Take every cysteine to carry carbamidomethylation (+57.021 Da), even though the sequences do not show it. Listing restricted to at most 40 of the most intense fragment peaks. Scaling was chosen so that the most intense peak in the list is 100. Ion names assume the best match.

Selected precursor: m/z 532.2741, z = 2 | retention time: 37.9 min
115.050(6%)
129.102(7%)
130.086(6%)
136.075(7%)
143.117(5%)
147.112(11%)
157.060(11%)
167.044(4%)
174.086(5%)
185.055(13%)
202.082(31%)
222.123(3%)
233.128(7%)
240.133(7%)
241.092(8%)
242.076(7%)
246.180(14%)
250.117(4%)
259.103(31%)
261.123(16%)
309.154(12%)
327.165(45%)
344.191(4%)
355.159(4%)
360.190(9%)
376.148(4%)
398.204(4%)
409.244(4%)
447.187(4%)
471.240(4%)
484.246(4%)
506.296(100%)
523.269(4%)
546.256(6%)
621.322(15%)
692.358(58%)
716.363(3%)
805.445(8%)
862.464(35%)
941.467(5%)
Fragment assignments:
147.112 y1 +K
246.180 y2 +V
409.244 y3 +Y
506.296 y4 +P
621.322 y5 +D
692.358 y6 +A
805.445 y7 +L
862.464 y8 +G
202.082 b2 +SN
259.103 b3 +G
129.102 y1-H2O
130.086 y1-NH3
185.055 b2-NH3
241.092 b3-H2O
242.076 b3-NH3
355.159 b4-NH3
174.086 a2
523.269 parent-H2O++
233.128 PY-CO internal
261.123 PY internal
360.190 PYV internal
376.148 DPY internal
447.187 ADPY internal
136.075 Imm-Y
Match: SNGLADPYVK 99%
PTMs: none | Precursor mass error: -0.9 ppm | Explained intensity: 76% | Cleavages seen: 8 of 9 | Protein: Rabphilin-3A (RPH3A, Q9Y2J0) | Residues: 424-433 | Protein's organism: Homo sapiens | Neutral mass: 1062.534 Da | Residues the ladder does not order: S1-N2

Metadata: Sample source (organism): Homo sapiens. Fragmentation type: HCD.